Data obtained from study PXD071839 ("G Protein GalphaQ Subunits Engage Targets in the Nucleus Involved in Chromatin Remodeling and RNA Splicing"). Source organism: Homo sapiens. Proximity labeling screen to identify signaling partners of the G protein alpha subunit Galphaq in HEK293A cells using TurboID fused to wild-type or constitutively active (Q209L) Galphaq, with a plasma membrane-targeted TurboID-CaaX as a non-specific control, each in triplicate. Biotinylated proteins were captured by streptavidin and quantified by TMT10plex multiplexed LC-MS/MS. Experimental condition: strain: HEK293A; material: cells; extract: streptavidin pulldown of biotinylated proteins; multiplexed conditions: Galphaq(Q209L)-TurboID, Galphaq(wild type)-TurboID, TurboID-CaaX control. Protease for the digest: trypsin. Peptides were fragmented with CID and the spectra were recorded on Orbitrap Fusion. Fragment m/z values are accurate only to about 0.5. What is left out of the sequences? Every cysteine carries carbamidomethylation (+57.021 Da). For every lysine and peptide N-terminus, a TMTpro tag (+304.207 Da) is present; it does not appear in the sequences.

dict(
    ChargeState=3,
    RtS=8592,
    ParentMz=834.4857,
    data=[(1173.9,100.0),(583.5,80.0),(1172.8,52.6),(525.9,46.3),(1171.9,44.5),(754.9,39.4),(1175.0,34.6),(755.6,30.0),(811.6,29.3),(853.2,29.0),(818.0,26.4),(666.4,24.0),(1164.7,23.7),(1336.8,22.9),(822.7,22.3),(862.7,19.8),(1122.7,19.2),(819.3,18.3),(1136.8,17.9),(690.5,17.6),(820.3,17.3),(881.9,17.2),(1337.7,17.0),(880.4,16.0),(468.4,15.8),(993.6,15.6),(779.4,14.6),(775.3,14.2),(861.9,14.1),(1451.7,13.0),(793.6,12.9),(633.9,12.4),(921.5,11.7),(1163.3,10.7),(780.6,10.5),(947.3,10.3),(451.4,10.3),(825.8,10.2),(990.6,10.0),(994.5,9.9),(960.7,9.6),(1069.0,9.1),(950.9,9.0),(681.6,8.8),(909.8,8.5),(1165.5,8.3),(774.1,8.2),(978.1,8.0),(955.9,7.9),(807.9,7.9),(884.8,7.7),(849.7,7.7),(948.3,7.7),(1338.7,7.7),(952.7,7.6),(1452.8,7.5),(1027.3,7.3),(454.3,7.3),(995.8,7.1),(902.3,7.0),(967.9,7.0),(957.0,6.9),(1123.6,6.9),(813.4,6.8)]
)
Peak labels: 666.4 y6, 779.4 y7, 880.4 y8, 993.6 y9, 1122.7 y10, 1336.8 y12, 1451.7 y13, 468.4 b3 2+, 525.9 b4 2+, 583.5 b5 2+, 633.9 b6 2+, 690.5 b7 2+, 754.9 b8 2+, 811.6 b9 2+, 861.9 b10 2+, 947.3 b12 2+, 990.6 b13 2+, 853.2 b10-H2O 2+, 909.8 b11-H2O 2+, 994.5 y9 iso1, 1123.6 y10 iso1, 1337.7 y12 iso1, 1452.8 y13 iso1
Top candidate: KVVDDTLELTLGSTVFR
Chance of being right: 0.99
PTMs: only the fixed ones
Elemental formula: C100[13C]14H191N23[15N]4O34
Calculated monoisotopic mass: 2500.4398 Da
Mass error: -1.8 ppm
Intensity explained: 42%
Cleavages seen: 11 of 16
Source protein: A-kinase anchor protein 11 (AKAP11, Q9UKA4)
Protein positions: 1546-1562
Species: Homo sapiens
Order not fixed by the main ion series: K1-V3, T14-R17